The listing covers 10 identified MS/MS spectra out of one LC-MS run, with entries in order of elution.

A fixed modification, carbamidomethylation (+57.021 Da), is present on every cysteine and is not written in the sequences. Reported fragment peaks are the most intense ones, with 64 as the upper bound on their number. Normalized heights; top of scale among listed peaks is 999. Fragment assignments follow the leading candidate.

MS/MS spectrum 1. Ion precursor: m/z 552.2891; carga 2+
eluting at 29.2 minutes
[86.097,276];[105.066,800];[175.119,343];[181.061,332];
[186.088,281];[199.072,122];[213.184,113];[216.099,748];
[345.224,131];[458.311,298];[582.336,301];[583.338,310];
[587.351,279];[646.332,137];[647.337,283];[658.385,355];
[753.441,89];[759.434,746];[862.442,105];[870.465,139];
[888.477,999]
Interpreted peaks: 175.119 is y1, 345.224 is y3, 458.311 is y4, 587.351 is y5, 658.385 is y6, 759.434 is y7, 888.477 is y8, 216.099 is b2, 870.465 is y8-18, 199.072 is b2-17, 86.097 is imm(L/I)
Sequence: SQETAEIVAR (99%)
Precursor error: +1.6 ppm
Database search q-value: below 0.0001
Protein match: Glycerol-3-phosphate dehydrogenase [NAD(P)+] (gpsA, A0AAJ5SL08)
Observed mass: 1102.564 Da

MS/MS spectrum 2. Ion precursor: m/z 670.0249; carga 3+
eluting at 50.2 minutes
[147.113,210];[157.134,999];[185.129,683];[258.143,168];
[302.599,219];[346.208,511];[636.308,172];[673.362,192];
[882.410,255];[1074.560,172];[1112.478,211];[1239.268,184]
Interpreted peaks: 147.113 is y1, 346.208 is y3, 673.362 is y6, 1074.560 is y10, 185.129 is b2, 258.143 is y2-17, 157.134 is a2
Sequence: IAGNLQSHLTSNVNNVAQK (90%)
Precursor error: +1.6 ppm
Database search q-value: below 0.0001
Observed mass: 2007.053 Da

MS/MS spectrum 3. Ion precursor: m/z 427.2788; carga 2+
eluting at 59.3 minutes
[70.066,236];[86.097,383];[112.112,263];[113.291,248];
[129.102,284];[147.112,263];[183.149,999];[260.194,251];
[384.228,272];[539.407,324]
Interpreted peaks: 147.112 is y1, 260.194 is y2, 384.228 is b4, 129.102 is y1-18, 70.066 is imm(P), 86.097 is imm(L/I)
Sequence: QVGVPILK (90%)
Precursor error: -0.3 ppm
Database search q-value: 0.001
Protein match: Xylose transport system permease protein XylH (NS220_09925, A0A147EWM9)
Observed mass: 852.543 Da

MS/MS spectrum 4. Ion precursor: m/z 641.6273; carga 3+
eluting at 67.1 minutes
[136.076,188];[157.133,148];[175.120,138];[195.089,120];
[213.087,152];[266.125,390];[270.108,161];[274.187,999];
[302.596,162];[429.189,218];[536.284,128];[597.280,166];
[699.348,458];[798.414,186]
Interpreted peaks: 175.120 is y1, 274.187 is y2, 536.284 is y4, 699.348 is y5, 798.414 is y6, 195.089 is b2, 266.125 is b3, 429.189 is b4, 597.280 is b6, 213.087 is PD internal, 270.108 is PDG internal, 136.076 is imm(Y)
Sequence: GHAYPAPDGSGDVYFDVR (99%)
Precursor error: +0.3 ppm
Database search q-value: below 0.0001
Protein match: Cysteine--tRNA ligase (cysS, A0AAJ5SI52)
Observed mass: 1921.860 Da

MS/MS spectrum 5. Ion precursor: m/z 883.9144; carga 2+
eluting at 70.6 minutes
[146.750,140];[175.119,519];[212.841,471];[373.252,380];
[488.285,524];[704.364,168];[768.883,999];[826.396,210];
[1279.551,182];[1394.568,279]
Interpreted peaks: 175.119 is y1, 373.252 is y3, 488.285 is y4, 704.364 is y12(2+), 768.883 is y13(2+), 826.396 is y14(2+), 1279.551 is b11, 1394.568 is b12
Sequence: DDERTEFALSDDVVR (90%)
Precursor error: +1.3 ppm
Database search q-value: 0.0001
Observed mass: 1765.814 Da

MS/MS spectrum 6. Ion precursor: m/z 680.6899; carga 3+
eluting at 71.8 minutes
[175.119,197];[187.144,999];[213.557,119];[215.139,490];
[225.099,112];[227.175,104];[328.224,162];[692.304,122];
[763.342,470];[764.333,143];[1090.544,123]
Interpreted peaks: 175.119 is y1, 692.304 is y5, 763.342 is y6, 215.139 is b2, 328.224 is b3, 187.144 is a2, 225.099 is SH internal, 227.175 is II internal
Sequence: TIILVSHSAQQVAELCDR (90%)
Precursor error: +0.4 ppm
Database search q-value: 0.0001
Protein match: ABC transporter ATP-binding protein (PWF71_10755, A0AAJ5SHY4)
Observed mass: 2039.048 Da

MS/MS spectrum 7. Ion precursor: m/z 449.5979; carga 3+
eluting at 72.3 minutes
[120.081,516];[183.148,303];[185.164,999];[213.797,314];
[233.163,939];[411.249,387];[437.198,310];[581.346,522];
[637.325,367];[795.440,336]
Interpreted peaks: 411.249 is y3, 581.346 is y5, 795.440 is y7, 185.164 is a2
Sequence: LVEPIDVVAHVR (90%)
Precursor error: +0.1 ppm
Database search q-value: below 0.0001
Protein match: Octanoyltransferase (lipB, A0AAJ5SGS6)
Observed mass: 1345.772 Da

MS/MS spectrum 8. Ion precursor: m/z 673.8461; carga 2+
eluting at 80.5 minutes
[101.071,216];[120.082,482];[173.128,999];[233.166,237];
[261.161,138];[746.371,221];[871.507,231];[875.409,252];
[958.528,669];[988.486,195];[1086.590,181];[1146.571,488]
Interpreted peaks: 746.371 is y6, 875.409 is y7, 988.486 is y8, 1146.571 is y10, 173.128 is a2
Sequence: SIGTIEAELEER (90%)
Precursor error: +3.8 ppm
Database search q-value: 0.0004
Protein match: UvrABC system protein B (uvrB, A0A4Y4B2Z3)
Observed mass: 1345.678 Da

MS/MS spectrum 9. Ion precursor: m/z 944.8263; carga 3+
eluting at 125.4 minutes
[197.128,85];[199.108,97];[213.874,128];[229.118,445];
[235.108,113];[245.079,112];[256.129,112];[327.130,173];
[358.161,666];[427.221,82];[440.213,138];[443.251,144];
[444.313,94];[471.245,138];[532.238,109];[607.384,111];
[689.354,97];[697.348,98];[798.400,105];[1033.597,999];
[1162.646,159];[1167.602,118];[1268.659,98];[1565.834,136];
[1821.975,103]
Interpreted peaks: 444.313 is y4, 607.384 is y5, 1033.597 is y9, 1162.646 is y10, 1821.975 is y17, 229.118 is b2, 358.161 is b3, 471.245 is b4, 1167.602 is b11, 1268.659 is b12, 443.251 is a4, 199.108 is TP internal, 235.108 is SF internal, 245.079 is DE internal, 256.129 is PAS internal, 327.130 is PND internal, 427.221 is PTLD internal, 440.213 is IPND internal, 689.354 is PTLDYV internal
Sequence: LDEIPNDITGVTPASFEPTLDYVVVK (90%)
Precursor error: +3.2 ppm
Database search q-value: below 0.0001
Protein match: Carbamoyl phosphate synthase large chain (carB, A0AAJ5VEA5)
Observed mass: 2831.457 Da

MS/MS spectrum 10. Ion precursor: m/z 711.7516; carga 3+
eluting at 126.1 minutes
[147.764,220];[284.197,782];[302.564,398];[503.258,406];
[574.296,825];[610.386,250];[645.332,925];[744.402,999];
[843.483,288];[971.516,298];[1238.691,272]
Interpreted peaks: 503.258 is y4, 574.296 is y5, 645.332 is y6, 744.402 is y7, 1238.691 is y13, 284.197 is b3, 610.386 is b7
Sequence: GLLVGVALTAPVAGAVVAAAQER (90%)
Precursor error: +0.6 ppm
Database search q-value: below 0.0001
Observed mass: 2132.233 Da

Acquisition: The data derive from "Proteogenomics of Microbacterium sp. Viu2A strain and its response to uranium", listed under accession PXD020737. Origin (species): Microbacterium sp. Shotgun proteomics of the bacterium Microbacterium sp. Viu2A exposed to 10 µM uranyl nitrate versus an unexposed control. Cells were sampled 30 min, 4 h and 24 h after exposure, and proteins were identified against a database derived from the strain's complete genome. Sample conditions: strain: Viu2A. The protease used was trypsin. Spectra from Q Exactive HF.